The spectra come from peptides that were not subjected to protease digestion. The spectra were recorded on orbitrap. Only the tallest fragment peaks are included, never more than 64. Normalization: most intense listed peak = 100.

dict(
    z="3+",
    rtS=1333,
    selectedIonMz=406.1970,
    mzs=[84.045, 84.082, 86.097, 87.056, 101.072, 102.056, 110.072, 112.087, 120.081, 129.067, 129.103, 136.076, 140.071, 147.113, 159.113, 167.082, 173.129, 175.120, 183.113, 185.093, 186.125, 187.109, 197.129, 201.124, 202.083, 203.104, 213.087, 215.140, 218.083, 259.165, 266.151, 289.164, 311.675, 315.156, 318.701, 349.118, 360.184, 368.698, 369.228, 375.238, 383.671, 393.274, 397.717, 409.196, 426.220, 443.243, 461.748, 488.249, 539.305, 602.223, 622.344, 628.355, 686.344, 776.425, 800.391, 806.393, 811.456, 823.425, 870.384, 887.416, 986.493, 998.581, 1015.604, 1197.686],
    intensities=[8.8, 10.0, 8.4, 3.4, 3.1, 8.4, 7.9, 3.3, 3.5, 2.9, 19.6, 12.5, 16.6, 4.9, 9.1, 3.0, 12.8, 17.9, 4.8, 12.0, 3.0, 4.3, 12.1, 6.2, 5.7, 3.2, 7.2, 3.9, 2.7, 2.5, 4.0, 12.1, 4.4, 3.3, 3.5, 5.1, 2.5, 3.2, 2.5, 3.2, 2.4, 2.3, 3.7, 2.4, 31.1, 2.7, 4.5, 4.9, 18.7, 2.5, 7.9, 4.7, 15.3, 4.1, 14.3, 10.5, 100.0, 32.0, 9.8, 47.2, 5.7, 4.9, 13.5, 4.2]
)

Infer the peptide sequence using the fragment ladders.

The precursor at m/z 406.1970, charge 3+, has a neutral mass of 1215.569 Da.

Stepping through the y ions from the C-terminus, beginning from water plus a proton (19.018):
y1 175.120: +156.102 = R
y2 289.164: +114.044 = N
y3 426.220: +137.056 = H
y4 539.305: +113.085 = L/I
y5 686.344: +147.039 = M(+15.99)
y6 800.391: +114.047 = N
y7 887.416: +87.025 = S
y8 986.493: +99.077 = V
What remains between the final y ion and the whole peptide (MH+)? 230.08 = a gap that could be E + T

What the steps support is [gap 230.08]VSNM[Oxidation]LHNR; they leave the rest open. Mass does not tell L from I, so L stands for either.

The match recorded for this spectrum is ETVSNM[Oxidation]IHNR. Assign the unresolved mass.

230.08 Da is ET, whose residues add up to 230.090.
The whole peptide comes to 1215.567 Da, against 1215.569 measured.

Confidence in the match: 0.99
Marked peaks:
y1 175.120
y2 289.164
y3 426.220
y4 539.305
y5 686.344
y6 800.391
y7 887.416
y8 986.493
y3-NH3 409.196
y5-CH4SO 622.344
y7-CH4SO 823.425
y7-NH3 870.384
b2-H2O 213.087
a1 102.056
a2 203.104
internal SNM[Oxidation] 349.118
immonium E-H2O 84.045
immonium L/I 86.097
immonium N 87.056
immonium H 110.072
immonium R-NH3 112.087